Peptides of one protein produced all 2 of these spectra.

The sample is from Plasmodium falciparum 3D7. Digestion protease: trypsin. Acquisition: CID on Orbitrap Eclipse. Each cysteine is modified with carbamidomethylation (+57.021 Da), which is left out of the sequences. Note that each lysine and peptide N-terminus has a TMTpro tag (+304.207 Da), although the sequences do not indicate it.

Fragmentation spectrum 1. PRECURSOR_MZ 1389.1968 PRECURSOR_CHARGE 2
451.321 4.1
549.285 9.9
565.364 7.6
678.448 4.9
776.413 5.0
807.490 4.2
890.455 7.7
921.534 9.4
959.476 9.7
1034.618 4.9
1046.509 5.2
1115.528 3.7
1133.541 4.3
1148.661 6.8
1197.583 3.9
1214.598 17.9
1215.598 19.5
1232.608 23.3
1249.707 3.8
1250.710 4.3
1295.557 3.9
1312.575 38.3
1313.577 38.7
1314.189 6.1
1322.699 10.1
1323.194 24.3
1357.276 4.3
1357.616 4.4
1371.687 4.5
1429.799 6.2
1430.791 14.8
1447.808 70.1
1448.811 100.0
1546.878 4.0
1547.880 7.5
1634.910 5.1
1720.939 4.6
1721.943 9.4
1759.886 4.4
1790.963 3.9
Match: EDLNNS[Phospho]SSVPTTNINELNK
P(correct): 0.85
Close rivals: EDLNNSS[Phospho]SVPTTNINELNK (prob. 0.10)
Ion assignments, taking the likeliest candidate: 451.32 = y1, 549.29 = b2, 565.36 = y2, 678.45 = y3, 776.41 = b4, 807.49 = y4, 890.46 = b5, 921.53 = y5, 959.48 = b6-H3PO4, 1034.62 = y6, 1046.51 = b7-H3PO4, 1133.54 = b8-H3PO4, 1148.66 = y7, 1232.61 = b9-H3PO4, 1249.71 = y8, 1250.71 = y8 iso1, 1312.58 = b9-H2O, 1313.58 = b9-H2O iso1, 1429.80 = y10-H2O, 1430.79 = y10-NH3, 1447.81 = y10, 1448.81 = y10 iso1, 1546.88 = y11, 1547.88 = y11 iso1, 1720.94 = y13, 1721.94 = y13 iso1

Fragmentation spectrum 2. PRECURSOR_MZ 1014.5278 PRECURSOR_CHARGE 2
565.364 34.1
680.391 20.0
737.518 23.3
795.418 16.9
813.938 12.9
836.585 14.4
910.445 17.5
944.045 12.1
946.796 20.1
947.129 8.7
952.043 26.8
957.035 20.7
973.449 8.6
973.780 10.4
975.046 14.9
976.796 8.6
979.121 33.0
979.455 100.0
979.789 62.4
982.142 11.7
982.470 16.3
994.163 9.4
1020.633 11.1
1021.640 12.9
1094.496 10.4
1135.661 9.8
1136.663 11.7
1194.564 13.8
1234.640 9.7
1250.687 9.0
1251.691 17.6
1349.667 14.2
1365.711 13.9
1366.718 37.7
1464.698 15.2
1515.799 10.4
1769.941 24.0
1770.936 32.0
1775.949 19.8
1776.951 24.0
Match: KVS[Phospho]DDDDNK
P(correct): 0.99
Close rivals: none in contention
Ion assignments: 565.36 = y2, 680.39 = y3, 737.52 = b1, 795.42 = y4, 836.59 = b2, 910.45 = y5, 1020.63 = b4-H3PO4, 1021.64 = b4-H3PO4 iso1, 1094.50 = y7-H3PO4, 1135.66 = b5-H3PO4, 1136.66 = b5-H3PO4 iso1, 1250.69 = b6-H3PO4, 1365.71 = b7-H3PO4

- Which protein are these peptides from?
  Serine/threonine-protein phosphatase (PF3D7_1018200, C6S3C9).